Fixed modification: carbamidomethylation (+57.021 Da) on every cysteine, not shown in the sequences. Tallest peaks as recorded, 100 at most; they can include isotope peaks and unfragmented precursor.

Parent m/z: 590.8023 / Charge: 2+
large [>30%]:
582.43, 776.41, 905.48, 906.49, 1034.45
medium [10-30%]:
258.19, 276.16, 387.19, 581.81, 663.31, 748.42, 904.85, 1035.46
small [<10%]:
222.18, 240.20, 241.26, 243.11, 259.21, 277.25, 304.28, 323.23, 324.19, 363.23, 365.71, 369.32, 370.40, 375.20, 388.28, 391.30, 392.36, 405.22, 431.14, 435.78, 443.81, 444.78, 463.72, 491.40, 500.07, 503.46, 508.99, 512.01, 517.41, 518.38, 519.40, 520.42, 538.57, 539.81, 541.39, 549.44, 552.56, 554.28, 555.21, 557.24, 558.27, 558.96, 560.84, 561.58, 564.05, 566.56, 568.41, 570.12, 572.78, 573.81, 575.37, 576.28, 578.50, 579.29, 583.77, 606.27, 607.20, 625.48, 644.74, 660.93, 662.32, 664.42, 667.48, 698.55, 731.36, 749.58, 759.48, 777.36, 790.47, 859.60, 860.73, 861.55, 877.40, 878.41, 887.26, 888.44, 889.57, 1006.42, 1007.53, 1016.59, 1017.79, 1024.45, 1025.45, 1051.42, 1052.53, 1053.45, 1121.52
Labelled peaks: 405.22 -> y(3) +EEK, 518.38 -> y(4) +I, 575.37 -> y(5) +G, 662.32 -> y(6) +S, 877.40 -> y(8) +SQ, 1024.45 -> y(9) +F, 304.28 -> b(2) +RF, 519.40 -> b(4) +SQ, 606.27 -> b(5) +S, 663.31 -> b(6) +G, 776.41 -> b(7) +I, 905.48 -> b(8) +E, 1034.45 -> b(9) +E, 258.19 -> y(2)-H2O, 387.19 -> y(3)-H2O, 759.48 -> b(7)-NH3, 888.44 -> b(8)-NH3, 1016.59 -> b(9)-H2O, 748.42 -> a(7), 276.16 -> y(2) or a(2), 581.81 -> precursor-H2O²⁺, 388.28 -> y(3)-H2O isotope, 520.42 -> b(4) isotope, 576.28 -> y(5) isotope, 607.20 -> b(5) isotope, 664.42 -> b(6) isotope, 777.36 -> b(7) isotope, 878.41 -> y(8) isotope, 889.57 -> b(8)-NH3 isotope, 906.49 -> b(8) isotope, 1025.45 -> y(9) isotope, 1035.46 -> b(9) isotope
Possible identities:
1. RFSQSGIEEK (confidence 0.99)
Modifications: none | Cleavages seen: 8 of 9 | Protein match: Os01g0276500 protein (Os01g0276500, A0A8J8XTG4) | Location: 291-300 | Species: Oryza sativa | Observed mass: 1179.590 Da

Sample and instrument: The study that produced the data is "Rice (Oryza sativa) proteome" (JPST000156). Source organism: Oryza sativa. The sample: material: undifferentiated cultured cells; extract: tryptic digest; fraction: IEF fraction 4. The proteins had been digested by trypsin. Instrument used: LTQ Orbitrap. Fragments were measured at unit resolution, so match them within 0.5 m/z.